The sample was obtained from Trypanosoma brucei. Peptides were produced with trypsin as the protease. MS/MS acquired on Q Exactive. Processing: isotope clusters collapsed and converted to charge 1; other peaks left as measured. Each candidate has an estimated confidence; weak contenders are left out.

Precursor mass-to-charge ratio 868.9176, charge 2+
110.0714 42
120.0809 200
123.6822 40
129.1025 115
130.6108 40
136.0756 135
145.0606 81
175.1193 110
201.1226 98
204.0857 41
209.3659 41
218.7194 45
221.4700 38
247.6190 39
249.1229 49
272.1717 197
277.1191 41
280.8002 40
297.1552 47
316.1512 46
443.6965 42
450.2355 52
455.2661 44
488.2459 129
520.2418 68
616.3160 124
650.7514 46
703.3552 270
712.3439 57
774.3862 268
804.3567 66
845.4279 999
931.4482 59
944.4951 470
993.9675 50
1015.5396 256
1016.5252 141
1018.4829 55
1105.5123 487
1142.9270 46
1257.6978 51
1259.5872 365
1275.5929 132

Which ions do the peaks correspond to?
175.1193 y1; 616.3160 y6; 703.3552 y7; 774.3862 y8; 845.4279 y9; 944.4951 y10; 1015.5396 y11; 1259.5872 y13; 1275.5929 b14; 145.0606 int(GS); 201.1226 int(SL); 316.1512 int(SLD); 136.0756 imm(Y)

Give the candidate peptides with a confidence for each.
YGGSLDEAVAASGPGVMR
Match confidence: 99%
Other candidates: n/a

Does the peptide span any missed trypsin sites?
Missed sites: 0.

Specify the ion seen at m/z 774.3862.
The ion y8 accounts for m/z 774.3862: the last 8 residues (ASGPGVMR), charge 1+.

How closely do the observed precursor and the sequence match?
Calculated m/z: 868.9172; error: +0.4 ppm.

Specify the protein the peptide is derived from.
Dihydrolipoamide acetyltransferase, putative (Tb10.70.5380, Q38C09), residues 137 to 154.